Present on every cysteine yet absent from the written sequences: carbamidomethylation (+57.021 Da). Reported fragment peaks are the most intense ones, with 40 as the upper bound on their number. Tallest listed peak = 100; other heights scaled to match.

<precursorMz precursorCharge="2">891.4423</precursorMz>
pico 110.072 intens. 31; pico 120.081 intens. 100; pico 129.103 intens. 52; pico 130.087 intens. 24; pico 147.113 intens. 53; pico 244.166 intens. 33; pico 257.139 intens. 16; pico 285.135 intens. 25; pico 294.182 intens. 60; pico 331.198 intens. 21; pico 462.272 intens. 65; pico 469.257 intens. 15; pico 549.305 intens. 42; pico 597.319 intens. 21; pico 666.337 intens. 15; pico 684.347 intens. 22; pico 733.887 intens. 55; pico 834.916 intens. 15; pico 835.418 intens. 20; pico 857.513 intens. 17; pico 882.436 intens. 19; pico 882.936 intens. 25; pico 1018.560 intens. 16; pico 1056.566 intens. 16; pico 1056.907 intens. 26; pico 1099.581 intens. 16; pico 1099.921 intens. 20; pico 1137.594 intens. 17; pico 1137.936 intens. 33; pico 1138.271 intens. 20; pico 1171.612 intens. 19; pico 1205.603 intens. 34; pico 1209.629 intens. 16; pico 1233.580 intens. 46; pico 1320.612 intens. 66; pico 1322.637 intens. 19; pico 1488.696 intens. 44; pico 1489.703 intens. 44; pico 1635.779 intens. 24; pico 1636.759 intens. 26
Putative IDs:
#1 [+42.0106]-ASDGSEEFRLVSPAFK (fairly confident, 90%)
Modified residues: acetylation on the N-terminus
Precursor error: +3.9 ppm
Intensity explained: 61%
Bonds covered: 6 of 15
Order not fixed by the main ion series: S2-D3, G4-V11, P13-A14
Fragment assignments:
  120.081 imm(F)
  129.103 y1-H2O
  130.087 y1-NH3
  147.113 y1
  294.182 y2
  462.272 y4
  549.305 y5
  733.887 y13 2+
  834.916 y15 2+
  835.418 y15 2+ isotope
  882.436 precursor-H2O 2+
  882.936 precursor-NH3 2+
  1233.580 b11
  1320.612 b12
  1488.696 b14
  1489.703 b14 isotope
  1635.779 b15

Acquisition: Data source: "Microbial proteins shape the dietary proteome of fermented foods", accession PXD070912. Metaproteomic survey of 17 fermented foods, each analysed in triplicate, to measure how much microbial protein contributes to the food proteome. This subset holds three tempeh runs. Experimental condition: material: tempeh; extract: SDS lysate, S-Trap tryptic peptides. Digestion enzyme: trypsin. Fragment spectra were generated by HCD and measured on Orbitrap Exploris 480.